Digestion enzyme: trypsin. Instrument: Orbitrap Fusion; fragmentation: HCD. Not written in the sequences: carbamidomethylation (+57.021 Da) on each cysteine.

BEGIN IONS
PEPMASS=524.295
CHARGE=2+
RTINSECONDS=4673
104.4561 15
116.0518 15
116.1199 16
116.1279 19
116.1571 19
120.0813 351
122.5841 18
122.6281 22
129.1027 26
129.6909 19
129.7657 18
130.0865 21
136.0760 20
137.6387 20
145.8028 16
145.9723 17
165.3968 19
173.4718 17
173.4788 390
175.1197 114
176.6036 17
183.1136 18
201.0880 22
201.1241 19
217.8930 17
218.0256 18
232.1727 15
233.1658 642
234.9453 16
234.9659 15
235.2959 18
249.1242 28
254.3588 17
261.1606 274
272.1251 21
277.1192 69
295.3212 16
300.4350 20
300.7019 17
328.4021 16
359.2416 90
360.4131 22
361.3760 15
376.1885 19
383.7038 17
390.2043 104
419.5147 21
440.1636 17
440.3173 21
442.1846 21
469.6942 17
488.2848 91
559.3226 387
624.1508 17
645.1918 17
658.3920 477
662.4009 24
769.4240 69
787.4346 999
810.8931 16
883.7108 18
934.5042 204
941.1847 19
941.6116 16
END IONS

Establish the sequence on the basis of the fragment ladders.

At charge 2+, a precursor m/z of 524.295 gives a neutral mass of 1046.575 Da.

y ions in order from the C-terminus, measured from water plus a proton (19.018):
y1 175.1197: +156.1019 = R
y3 359.2416: +184.1219 = a gap consistent with A + L/I
y4 488.2848: +129.0432 = E
y5 559.3226: +71.0378 = A
y6 658.3920: +99.0694 = V
y7 787.4346: +129.0426 = E
y8 934.5042: +147.0696 = F
Subtract the last y ion from the whole peptide (MH+): 113.08 = L/I

The b series is read from the N-terminus and starts from a proton (1.007):
b2 261.1606: +260.1533 = a gap consistent with F + L/I
b3 390.2043: +129.0437 = E

Combined: LFEVAE[184.1219 Da]R. These steps give only the mass of each gap. Read L as L or I.

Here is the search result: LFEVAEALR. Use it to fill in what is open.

- AL: calculated 184.121, observed 184.1219
Total: 1046.576 Da calculated, 1046.575 Da from the precursor.

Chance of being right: 99%
Annotated peaks: 175.1197 y1 +R; 359.2416 y3 +AL; 488.2848 y4 +E; 559.3226 y5 +A; 658.3920 y6 +V; 787.4346 y7 +E; 934.5042 y8 +F; 261.1606 b2 +LF; 390.2043 b3 +E; 769.4240 y7-H2O; 233.1658 a2; 201.0880 internal AE; 249.1242 internal FE-CO; 272.1251 internal AEA; 277.1192 internal FE; 376.1885 internal FEV; 120.0813 immonium F